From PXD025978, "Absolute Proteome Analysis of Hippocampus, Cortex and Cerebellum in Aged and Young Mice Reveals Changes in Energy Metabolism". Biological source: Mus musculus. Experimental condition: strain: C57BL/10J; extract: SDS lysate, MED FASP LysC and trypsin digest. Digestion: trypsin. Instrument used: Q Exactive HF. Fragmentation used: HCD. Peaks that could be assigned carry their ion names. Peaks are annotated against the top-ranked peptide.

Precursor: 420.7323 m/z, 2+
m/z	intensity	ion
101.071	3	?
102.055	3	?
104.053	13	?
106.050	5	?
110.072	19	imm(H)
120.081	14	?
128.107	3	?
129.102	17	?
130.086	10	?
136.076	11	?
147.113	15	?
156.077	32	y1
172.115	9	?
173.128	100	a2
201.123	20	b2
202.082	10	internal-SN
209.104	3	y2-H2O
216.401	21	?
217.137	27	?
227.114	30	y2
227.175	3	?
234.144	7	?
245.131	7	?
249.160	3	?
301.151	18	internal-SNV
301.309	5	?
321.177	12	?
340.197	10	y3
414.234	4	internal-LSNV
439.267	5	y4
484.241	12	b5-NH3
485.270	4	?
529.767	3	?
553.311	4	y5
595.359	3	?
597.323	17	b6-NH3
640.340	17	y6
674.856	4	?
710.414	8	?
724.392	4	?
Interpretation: SLSNVIAH (confident, 99%)
Modifications: none | Bond coverage: 6 of 7 | Termini: one end was not made by the enzyme | Order not fixed by the main ion series: S1-L2